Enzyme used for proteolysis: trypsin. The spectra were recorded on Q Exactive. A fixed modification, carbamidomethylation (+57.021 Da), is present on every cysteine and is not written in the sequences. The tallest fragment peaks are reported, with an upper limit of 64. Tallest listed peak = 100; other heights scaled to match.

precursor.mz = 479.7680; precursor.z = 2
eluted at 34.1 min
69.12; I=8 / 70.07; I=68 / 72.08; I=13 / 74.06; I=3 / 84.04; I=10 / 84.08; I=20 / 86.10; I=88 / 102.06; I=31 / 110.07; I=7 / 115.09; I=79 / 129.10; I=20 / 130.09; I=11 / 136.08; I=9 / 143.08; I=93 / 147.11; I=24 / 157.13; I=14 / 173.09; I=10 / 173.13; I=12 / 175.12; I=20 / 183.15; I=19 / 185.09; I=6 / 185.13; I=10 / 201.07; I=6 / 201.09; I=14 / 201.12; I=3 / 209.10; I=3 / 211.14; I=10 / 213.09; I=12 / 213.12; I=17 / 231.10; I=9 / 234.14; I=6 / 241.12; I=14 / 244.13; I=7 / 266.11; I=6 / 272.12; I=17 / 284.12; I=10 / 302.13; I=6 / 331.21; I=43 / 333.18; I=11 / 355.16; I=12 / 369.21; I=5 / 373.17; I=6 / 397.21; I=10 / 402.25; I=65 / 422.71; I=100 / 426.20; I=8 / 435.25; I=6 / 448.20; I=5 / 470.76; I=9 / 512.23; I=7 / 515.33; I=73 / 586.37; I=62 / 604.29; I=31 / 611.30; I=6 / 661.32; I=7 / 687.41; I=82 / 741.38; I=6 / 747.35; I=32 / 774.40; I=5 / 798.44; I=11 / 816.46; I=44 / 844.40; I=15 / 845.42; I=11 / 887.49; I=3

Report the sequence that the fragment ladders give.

The neutral mass of the precursor (m/z 479.7680, 2+) is 957.521 Da.

The y ions, taken from the C-terminus, build up from water plus a proton (19.018):
y1 175.12: +156.10 = R
y ion 331.21: +156.09 = a gap that could be R, or G + V
y ion 402.25: +71.04 = A
y ion 515.33: +113.08 = L/I
y ion 586.37: +71.04 = A
y ion 687.41: +101.04 = T
y ion 816.46: +129.05 = E
y ion 887.49: +71.03 = A
MH+ exceeds the last y ion by 71.04, corresponding to A

In the b series, reading runs from the N-terminus and begins at a proton (1.007):
b2 143.08: +142.07 = possibly A + A
b3 272.12: +129.04 = E
b4 373.17: +101.05 = T

These steps get as far as AAETALA(156.09 Da)R, leaving the gaps open. I and L are not distinguished.

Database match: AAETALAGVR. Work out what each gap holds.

The gap of 156.09 is GV, calculated 156.090.
Its calculated mass is 957.524 Da, and the precursor gives 957.521.

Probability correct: 99%
Fragment assignments: y1 at 175.12 | y3 at 331.21 | y4 at 402.25 | y5 at 515.33 | y6 at 586.37 | y7 at 687.41 | y8 at 816.46 | y9 at 887.49 | b2 at 143.08 | b3 at 272.12 | b4 at 373.17 | y8-H2O at 798.44 | y9-H2O²⁺ at 435.25 | b4-H2O at 355.16 | b5-H2O at 426.20 | a2 at 115.09 | a3 at 244.13 | prec-H2O²⁺ at 470.76 | int AL-CO at 157.13 | int TA at 173.09 | int AL at 185.13 | int AE at 201.09 | int ET-H2O at 213.09 | int ET at 231.10 | int AET-H2O at 284.12 | int AET at 302.13 | imm(V) at 72.08 | imm(T) at 74.06 | imm(E-H2O) at 84.04 | imm(L/I) at 86.10 | imm(E) at 102.06